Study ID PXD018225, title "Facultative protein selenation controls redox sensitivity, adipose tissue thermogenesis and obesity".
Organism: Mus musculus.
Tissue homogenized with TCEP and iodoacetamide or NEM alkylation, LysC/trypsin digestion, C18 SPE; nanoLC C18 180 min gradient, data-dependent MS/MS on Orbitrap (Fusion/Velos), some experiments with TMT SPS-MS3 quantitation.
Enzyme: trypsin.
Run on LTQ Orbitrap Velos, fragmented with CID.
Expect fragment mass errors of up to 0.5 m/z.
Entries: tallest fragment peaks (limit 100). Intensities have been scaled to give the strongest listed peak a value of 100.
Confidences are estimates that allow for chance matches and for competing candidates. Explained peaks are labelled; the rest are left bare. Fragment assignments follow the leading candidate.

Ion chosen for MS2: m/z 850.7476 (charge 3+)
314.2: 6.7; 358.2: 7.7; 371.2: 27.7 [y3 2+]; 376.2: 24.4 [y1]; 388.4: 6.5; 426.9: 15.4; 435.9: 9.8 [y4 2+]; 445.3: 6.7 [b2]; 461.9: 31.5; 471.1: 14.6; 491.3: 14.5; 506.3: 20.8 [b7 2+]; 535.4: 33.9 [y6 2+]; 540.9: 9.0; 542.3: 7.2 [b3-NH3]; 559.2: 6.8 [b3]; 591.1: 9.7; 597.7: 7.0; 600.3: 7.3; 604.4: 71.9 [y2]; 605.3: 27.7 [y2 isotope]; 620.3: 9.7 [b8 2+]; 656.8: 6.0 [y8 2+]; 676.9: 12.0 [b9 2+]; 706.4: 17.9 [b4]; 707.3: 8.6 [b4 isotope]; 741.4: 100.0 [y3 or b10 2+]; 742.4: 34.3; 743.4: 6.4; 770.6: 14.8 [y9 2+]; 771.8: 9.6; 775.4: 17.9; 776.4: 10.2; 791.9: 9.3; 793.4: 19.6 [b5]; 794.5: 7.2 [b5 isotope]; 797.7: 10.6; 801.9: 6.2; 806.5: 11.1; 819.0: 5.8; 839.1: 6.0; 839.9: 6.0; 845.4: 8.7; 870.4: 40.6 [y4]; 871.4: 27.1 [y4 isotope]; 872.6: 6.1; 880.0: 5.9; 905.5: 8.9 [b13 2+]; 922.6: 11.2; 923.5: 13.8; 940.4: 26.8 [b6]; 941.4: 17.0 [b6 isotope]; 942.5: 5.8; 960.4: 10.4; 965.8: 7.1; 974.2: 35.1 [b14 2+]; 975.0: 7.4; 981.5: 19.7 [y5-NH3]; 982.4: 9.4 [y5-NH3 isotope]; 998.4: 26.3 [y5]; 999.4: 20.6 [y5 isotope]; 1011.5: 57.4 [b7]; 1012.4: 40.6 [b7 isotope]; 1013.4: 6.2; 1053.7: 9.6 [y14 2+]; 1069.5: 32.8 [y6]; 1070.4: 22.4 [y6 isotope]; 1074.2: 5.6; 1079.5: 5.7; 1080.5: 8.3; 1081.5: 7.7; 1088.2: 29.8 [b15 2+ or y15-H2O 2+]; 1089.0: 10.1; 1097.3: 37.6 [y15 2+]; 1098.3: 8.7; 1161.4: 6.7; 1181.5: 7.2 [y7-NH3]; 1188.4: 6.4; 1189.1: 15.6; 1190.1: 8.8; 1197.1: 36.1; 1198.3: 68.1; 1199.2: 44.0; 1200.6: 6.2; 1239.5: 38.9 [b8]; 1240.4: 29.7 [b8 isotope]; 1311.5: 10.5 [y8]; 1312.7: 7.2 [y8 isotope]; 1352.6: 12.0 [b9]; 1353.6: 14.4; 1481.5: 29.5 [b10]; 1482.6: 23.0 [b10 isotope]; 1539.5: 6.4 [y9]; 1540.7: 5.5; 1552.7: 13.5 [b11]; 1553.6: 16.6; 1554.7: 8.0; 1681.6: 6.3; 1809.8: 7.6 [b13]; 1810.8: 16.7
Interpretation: [TMT6plex]-QSNFSFAC[Nethylmaleimide]LEAQEHC[Nethylmaleimide]K[TMT6plex]
Estimated confidence: firm
PTMs: a TMT 6/10/11-plex tag on the N-terminus, N-ethylmaleimide on C8, N-ethylmaleimide on C15 and a TMT 6/10/11-plex tag on K16 | Molecular formula: C106[13C]8H170N26[15N]2O34S2 | Intensity explained: 62% | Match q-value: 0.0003 | Protein: Malonyl-CoA-acyl carrier protein transacylase, mitochondrial (Mcat, Q8R3F5) | Residues: 199-214 | Taxon: Mus musculus | Observed mass: 2549.221 Da | Residues whose order the peaks leave open: none